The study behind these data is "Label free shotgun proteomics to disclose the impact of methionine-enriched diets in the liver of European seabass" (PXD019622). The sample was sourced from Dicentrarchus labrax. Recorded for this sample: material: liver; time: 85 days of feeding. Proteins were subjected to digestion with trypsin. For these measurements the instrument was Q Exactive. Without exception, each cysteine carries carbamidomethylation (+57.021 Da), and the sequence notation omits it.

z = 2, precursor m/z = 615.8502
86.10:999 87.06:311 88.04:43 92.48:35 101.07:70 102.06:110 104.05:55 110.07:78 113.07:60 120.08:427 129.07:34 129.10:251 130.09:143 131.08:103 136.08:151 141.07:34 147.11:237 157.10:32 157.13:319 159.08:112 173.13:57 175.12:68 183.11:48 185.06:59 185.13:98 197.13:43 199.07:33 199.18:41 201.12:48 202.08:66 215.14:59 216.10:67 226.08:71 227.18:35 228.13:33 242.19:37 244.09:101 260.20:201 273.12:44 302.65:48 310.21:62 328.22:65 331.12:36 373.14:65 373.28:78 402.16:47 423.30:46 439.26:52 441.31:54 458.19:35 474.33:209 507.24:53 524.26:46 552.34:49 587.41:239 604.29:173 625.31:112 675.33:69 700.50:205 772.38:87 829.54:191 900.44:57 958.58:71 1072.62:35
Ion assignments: 147.11 (y1), 260.20 (y2), 373.28 (y3), 474.33 (y4), 587.41 (y5), 700.50 (y6), 829.54 (y7), 958.58 (y8), 1072.62 (y9), 159.08 (b2), 273.12 (b3), 402.16 (b4), 129.10 (y1-H2O), 130.09 (y1-NH3), 242.19 (y2-H2O), 141.07 (b2-H2O), 131.08 (a2), 197.13 (int. LT-H2O), 199.18 (int. IL-CO), 202.08 (int. SN), 215.14 (int. LT), 216.10 (int. NE-CO), 226.08 (int. NE-H2O), 227.18 (int. IL), 244.09 (int. NE), 310.21 (int. ILT-H2O), 328.22 (int. ILT), 331.12 (int. SNE), 373.14 (int. NEE), 441.31 (int. ILTI), 86.10 (imm L/I), 87.06 (imm N), 102.06 (imm E)
Top hit: ASNEEILTILK
Match confidence: 0.99
Molecular formula: C54H95N13O19
Theoretical neutral mass: 1229.6867 Da
Explained intensity: 63%
Protein: MIF4G domain-containing protein (LOC127374963, A0A8C4EF64)
Location: 527-537
Taxon: Dicentrarchus labrax
Stretches of unproven order: A1-S2